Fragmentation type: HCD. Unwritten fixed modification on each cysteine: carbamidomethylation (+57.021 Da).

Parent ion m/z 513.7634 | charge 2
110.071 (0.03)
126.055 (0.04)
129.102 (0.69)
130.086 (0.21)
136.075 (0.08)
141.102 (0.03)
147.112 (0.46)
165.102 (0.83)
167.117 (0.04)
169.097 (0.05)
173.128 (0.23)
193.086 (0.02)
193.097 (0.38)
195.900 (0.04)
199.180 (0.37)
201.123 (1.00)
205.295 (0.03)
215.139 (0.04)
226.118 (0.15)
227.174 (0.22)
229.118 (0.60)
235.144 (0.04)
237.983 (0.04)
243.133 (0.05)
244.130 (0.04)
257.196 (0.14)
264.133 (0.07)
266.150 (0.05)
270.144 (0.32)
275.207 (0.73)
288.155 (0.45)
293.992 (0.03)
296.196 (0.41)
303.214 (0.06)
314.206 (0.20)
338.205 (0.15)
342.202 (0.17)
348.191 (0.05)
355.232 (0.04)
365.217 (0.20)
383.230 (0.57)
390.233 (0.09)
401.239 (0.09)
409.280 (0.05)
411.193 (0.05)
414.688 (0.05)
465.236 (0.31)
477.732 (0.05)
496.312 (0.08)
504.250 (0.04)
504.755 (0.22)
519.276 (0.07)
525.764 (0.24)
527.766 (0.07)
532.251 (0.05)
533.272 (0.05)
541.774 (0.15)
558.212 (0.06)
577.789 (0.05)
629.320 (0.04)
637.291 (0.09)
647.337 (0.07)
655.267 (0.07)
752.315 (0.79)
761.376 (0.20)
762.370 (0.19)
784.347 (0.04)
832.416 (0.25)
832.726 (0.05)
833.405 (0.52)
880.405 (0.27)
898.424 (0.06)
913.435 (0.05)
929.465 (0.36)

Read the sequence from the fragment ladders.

The precursor is at m/z 513.7634, its charge is 2+, and its neutral mass is 1025.512 Da.

Take water plus a proton (19.018) as the start and read the y series from the C-terminus:
y1 147.112: +128.094 = K
y2 275.207: +128.095 = K
y3 390.233: +115.026 = D
y4 519.276: +129.043 = E
y5 647.337: +128.061 = Q
y6 761.376: +114.039 = N
y7 832.416: +71.040 = A
y8 929.465: +97.049 = P
MH+ exceeds the last y ion by 97.05, corresponding to P

Reading from the N-terminal end, the b series starts at a proton (1.007):
b ion 266.150: +265.143 = a gap (could be H + K, in either order)
b ion 637.291: +371.141 = residues not identified by this step
b ion 752.315: +115.024 = D
b ion 880.405: +128.090 = K
Difference between MH+ less water and the last b ion: 128.10 = K

The matched sequence, PPANQEDKK, has a theoretical mass of 1025.514 Da.

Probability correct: 99%
Fragment matches: 129.102 -> y1-H2O+, 130.086 -> y1-NH3+, 147.112 -> y1+, 167.117 -> a2+, 257.196 -> y2-H2O+, 266.150 -> b3+, 275.207 -> y2+, 390.233 -> y3+, 465.236 -> y8++, 504.755 -> prec-H2O++, 519.276 -> y4+, 629.320 -> y5-H2O+, 637.291 -> b6+, 647.337 -> y5+, 655.267 -> internal PANQED, 752.315 -> b7+, 761.376 -> y6+, 832.416 -> y7+, 880.405 -> b8+, 929.465 -> y8+